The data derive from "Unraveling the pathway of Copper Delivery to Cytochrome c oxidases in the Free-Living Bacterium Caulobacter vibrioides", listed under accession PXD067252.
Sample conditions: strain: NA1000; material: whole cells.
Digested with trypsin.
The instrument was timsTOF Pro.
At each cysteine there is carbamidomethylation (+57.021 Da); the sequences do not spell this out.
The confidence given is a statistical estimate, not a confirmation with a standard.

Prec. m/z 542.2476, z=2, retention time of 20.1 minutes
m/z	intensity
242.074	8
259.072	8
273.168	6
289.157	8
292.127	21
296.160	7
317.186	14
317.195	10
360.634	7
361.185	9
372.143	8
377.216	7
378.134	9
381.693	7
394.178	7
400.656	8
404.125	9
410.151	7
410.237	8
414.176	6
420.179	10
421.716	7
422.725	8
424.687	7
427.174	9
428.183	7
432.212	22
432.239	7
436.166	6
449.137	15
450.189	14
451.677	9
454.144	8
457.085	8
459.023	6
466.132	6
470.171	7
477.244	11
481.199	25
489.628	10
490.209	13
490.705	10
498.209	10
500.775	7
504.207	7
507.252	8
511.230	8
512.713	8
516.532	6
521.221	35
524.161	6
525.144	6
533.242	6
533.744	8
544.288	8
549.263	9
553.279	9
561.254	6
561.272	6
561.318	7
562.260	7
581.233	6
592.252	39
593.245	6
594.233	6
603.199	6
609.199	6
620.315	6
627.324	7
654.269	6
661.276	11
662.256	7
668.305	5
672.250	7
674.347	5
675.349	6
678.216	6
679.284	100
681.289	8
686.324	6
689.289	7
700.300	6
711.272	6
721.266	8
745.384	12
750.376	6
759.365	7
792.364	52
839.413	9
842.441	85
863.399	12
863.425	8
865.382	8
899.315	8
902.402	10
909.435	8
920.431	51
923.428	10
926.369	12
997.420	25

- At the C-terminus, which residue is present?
  R = arginine.

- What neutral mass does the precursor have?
  That works out to 1082.481 Da: (m/z − 1.00728) × 2.

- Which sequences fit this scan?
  {"YGALSCAEGR": "99%"}

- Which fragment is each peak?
  292.127 b3 | 361.185 y3 | 432.212 y4 | 533.242 precursor-H2O 2+ | 533.744 precursor-NH3 2+ | 592.252 y5 | 661.276 y6-H2O | 662.256 y6-NH3 | 679.284 y6 | 792.364 y7 | 863.399 y8 | 902.402 y9-H2O | 920.431 y9

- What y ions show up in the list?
  y3, y4, y5, y6, y7, y8 and y9.

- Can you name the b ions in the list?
  b3.

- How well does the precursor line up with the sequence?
  The calculated m/z equals 542.2480; accordingly, the error equals -0.8 ppm.

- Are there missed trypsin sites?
  None present.